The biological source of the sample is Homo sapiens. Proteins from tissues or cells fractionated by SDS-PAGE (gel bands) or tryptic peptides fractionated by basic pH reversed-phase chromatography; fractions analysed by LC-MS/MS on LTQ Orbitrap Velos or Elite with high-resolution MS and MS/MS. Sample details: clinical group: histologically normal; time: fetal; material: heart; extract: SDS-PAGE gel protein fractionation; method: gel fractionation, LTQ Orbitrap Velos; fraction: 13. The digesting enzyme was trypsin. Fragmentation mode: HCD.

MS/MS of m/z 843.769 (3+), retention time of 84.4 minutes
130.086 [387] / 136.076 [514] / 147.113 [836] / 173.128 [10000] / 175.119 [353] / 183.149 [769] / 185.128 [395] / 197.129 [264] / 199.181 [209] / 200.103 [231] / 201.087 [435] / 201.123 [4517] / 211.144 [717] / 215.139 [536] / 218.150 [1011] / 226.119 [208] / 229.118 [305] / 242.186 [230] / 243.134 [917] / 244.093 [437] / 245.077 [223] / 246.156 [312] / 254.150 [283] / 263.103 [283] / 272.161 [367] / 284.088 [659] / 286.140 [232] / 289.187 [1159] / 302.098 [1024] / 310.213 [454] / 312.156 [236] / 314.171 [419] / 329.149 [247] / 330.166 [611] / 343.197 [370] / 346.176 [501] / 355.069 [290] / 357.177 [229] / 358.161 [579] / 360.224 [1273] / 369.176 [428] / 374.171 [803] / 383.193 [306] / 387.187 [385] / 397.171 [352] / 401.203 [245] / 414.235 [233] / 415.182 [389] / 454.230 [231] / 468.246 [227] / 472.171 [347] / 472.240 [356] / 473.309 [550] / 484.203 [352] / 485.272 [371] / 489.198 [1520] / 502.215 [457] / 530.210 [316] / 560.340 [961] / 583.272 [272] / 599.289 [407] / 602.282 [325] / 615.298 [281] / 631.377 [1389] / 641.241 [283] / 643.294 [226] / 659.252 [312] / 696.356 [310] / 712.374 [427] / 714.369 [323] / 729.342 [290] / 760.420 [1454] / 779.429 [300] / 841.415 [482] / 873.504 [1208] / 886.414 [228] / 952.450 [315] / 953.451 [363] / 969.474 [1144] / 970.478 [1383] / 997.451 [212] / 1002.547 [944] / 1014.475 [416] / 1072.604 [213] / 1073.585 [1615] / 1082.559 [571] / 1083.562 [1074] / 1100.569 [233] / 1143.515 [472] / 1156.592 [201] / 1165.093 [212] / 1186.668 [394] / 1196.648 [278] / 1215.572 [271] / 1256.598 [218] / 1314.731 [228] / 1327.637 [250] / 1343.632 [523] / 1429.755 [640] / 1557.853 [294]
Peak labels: 130.09 y1-NH3; 147.11 y1; 173.13 a2; 185.13 internal IA; 201.09 internal AQ[+0.9840]; 201.12 b2; 215.14 internal LE-CO; 218.15 y2; 229.12 internal DL; 242.19 internal LK; 243.13 internal LE; 244.09 internal DQ; 245.08 internal ED; 272.16 y3-NH3; 284.09 internal EGD-H2O; 286.14 internal GDL; 289.19 y3; 302.10 internal EGD; 312.16 b3-H2O; 314.17 internal IAQ[+0.9840]; 330.17 b3; 343.20 y4-NH3; 357.18 internal DQI; 358.16 internal DLE; 360.22 y4; 369.18 b4-H2O; 387.19 b4; 401.20 internal LEAS; 415.18 internal LEGD; 472.24 internal DLKD; 473.31 y5; 484.20 b5-H2O; 485.27 internal LKDQ; 502.22 b5; 560.34 y6; 599.29 b11-H2O²⁺; 615.30 b6; 631.38 y7; 760.42 y8; 779.43 y15²⁺; 873.50 y9; 1002.55 y10; 1073.59 y11; 1165.09 y22²⁺; 1186.67 y12; 1215.57 b11; 1314.73 y13; 1343.63 b12; 1429.76 y14; 1557.85 y15
Proposed sequence: SLEGDLEDLKDQIAQ[+0.9840]LEASLAAAK
Chance of being right: 99%
Modified residues: deamidation on Q15
Formula: C108H181N27O42
Intensity explained: 67%
Bonds covered: 20 of 23
Source protein: Lamin-B1 (LMNB1, P20700)
Residues: 158-181
Species: Homo sapiens
Residues the ladder does not order: S1-L2, E7-L9